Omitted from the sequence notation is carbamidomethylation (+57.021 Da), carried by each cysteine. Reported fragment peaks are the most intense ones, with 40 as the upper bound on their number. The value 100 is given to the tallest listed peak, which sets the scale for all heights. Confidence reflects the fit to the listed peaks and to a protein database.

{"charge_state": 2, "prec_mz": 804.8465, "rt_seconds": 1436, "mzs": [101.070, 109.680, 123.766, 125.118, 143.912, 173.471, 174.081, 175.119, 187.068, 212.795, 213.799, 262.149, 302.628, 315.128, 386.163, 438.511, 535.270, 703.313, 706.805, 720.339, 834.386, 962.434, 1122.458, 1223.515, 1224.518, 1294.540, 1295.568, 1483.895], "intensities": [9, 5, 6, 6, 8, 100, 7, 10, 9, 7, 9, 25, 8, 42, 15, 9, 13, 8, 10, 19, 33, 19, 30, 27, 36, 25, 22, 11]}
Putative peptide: ADQATCQNGQCISR, probability 99%
Mods: only the fixed ones | Molecular formula: C60H101N23O25S2 | Monoisotopic mass: 1607.6780 Da | Explained intensity: 61% | Bonds covered: 10 of 13 | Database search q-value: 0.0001 | Source protein: Basement membrane-specific heparan sulfate proteoglycan core protein (H4Q32_015702, A0ABQ8LG78) | Neutral mass: 1607.678 Da
Peak labels: 101.070 -> immonium Q | 175.119 -> y1+ | 187.068 -> b2+ | 262.149 -> y2+ | 315.128 -> b3+ | 386.163 -> b4+ | 535.270 -> y4+ | 703.313 -> y6-NH3+ | 720.339 -> y6+ | 834.386 -> y7+ | 962.434 -> y8+ | 1122.458 -> y9+ | 1223.515 -> y10+ | 1224.518 -> y10+ iso1 | 1294.540 -> y11+

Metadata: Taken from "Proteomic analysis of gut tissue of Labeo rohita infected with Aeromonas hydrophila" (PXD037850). Species sampled: Labeo rohita. The sample: material: intestine tissue; treatment: vehicle (PBS injection); time: 48 hours post infection. enzyme=trypsin. Data were collected with HCD fragmentation on Orbitrap Fusion.